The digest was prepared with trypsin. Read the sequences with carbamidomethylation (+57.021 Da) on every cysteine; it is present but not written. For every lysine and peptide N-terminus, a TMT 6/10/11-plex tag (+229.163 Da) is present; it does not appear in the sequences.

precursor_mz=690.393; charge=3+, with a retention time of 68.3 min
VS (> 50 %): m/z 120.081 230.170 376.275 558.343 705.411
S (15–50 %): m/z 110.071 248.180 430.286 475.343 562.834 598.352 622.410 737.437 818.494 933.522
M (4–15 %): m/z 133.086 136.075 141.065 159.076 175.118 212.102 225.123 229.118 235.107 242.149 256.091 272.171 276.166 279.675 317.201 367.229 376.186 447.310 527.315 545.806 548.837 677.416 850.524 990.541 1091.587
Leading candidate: SLQFLDGTQLDFVK [almost certain, 99%]
Formula: C90[13C]8H155N19[15N]2O27; Intensity explained: 74%; Backbone bonds with an ion: 13 of 13
What each peak is: [(376.28, "y_1"), (475.34, "y_2"), (622.41, "y_3"), (737.44, "y_4"), (850.52, "y_5"), (317.20, "b_1"), (430.29, "b_2"), (558.34, "b_3"), (705.41, "b_4"), (818.49, "b_5"), (933.52, "b_6"), (990.54, "b_7"), (1091.59, "b_8"), (677.42, "a_4"), (141.07, "int(GT-H2O)"), (159.08, "int(GT)"), (229.12, "int(LD)"), (242.15, "int(LQ)"), (376.19, "int(FLD)"), (120.08, "F immonium"), (230.17, "cleaved tag")]